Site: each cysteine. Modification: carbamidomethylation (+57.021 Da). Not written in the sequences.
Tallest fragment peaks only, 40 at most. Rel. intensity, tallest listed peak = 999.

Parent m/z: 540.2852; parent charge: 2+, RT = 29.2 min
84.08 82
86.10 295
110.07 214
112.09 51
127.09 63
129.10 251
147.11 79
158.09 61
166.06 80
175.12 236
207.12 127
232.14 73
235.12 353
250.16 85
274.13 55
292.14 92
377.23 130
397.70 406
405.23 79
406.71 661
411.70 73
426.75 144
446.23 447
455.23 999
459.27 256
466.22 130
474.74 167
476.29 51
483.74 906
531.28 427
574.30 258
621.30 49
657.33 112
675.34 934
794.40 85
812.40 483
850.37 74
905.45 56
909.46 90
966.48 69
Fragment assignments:
y1 +R 175.12
y2 +G 232.14
y4 +NI 459.27
y5 +D 574.30
y6 +T 675.34
y7 +H 812.40
y7^2 406.71
y8 +P 909.46
y8^2 455.23
y9 +G 966.48
y9^2 483.74
b4 405.23
b6 +TD 621.30
b9 +NIG 905.45
y1-NH3 158.09
y6-H2O 657.33
y7-H2O 794.40
y7-H2O^2 397.70
y8-H2O^2 446.23
y9-H2O^2 474.74
b3-H2O 250.16
a4 377.23
prec-H2O^2 531.28
internal PH-CO 207.12
internal PH 235.12
internal GPH 292.14
imm L/I 86.10
imm H 110.07
imm R-NH3 112.09
Peptide: LGPHTDNIGR
Confidence in the match: confident
Calculated monoisotopic mass: 1078.5520 Da
Precursor mass error: +3.6 ppm
Backbone bonds with an ion: 8 of 9
From protein: E3 ubiquitin-protein ligase TRIM65 (TRIM65, Q6PJ69)
Location: 409-418
Observed mass: 1078.556 Da
Stretches of unproven order: N7-I8

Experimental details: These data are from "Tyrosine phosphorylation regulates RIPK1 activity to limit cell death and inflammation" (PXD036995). Species sampled: Homo sapiens. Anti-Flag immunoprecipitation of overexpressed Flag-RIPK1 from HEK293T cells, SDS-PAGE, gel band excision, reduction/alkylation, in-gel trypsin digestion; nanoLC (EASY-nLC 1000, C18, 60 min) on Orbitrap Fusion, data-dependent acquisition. The sample: strain: HEK293T; material: cells; genotype: overexpression of Flag-tagged human RIPK1; treatment: anti-Flag pull-down of Flag-RIPK1; extract: anti-Flag immunoprecipitate, in-gel tryptic digest. The protease used was trypsin. How were the spectra acquired? On Orbitrap Fusion, using HCD.